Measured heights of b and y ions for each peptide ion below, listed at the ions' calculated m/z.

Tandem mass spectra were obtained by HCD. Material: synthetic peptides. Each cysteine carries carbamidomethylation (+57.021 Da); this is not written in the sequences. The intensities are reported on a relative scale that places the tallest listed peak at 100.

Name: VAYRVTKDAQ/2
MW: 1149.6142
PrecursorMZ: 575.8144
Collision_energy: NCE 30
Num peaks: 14
147.076 99 y1
171.113 26 b2
218.114 39 y2
333.140 24 y3
461.235 24 y4
467.261 42 b8++
490.762 26 y8++
502.780 100 b9++
526.280 23 y9++
589.346 22 b5
690.393 36 b6
818.488 48 b7
933.515 89 b8
1004.552 68 b9

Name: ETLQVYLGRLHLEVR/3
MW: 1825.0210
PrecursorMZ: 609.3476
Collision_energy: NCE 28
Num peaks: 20
175.119 4 y1
231.098 9 b2
274.187 13 y2
344.182 2 b3
403.230 2 y3
461.783 2 y7++
472.240 4 b4
490.293 22 y8++
516.314 5 y4
546.835 23 y9++
571.309 2 b5
628.367 100 y10++
653.373 2 y5
655.864 1 b11++
677.901 89 y11++
741.931 62 y12++
766.457 1 y6
776.928 2 b13++
798.473 37 y13++
848.996 6 y14++

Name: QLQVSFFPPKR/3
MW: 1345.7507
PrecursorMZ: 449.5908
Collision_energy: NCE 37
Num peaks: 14
175.119 28 y1
200.637 1 y3++
242.150 8 b2
249.163 23 y4++
303.214 2 y2
322.698 4 y5++
370.208 3 b3
400.267 39 y3
439.748 2 y7++
497.319 100 y4
644.388 22 y5
791.456 7 y6
878.488 14 y7
977.557 2 y8

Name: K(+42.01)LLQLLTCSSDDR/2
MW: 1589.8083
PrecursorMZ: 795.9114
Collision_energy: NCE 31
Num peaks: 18
175.119 21 y1
284.197 88 b2
290.146 31 y2
397.281 61 b3
405.173 4 y3
492.205 7 y4
525.340 20 b4
579.237 15 y5
638.424 17 b5
654.317 2 y11++
739.268 32 y6
751.508 3 b6
840.315 90 y7
953.399 100 y8
1066.483 87 y9
1194.542 70 y10
1307.626 85 y11
1420.710 12 y12

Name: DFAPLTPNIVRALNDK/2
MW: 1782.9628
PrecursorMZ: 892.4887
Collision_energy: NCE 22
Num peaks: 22
147.113 6 y1
262.140 2 y2
263.103 6 b2
334.140 6 b3
376.183 5 y3
431.193 2 b4
544.277 4 b5
560.304 2 y5
570.330 4 y10++
620.854 4 y11++
645.324 20 b6
716.405 5 y6
725.922 100 y13++
761.441 16 y14++
815.473 2 y7
819.436 2 b15++
834.975 46 y15++
1068.572 1 b10
1139.653 31 y10
1240.701 7 y11
1408.795 2 b13
1450.838 5 y13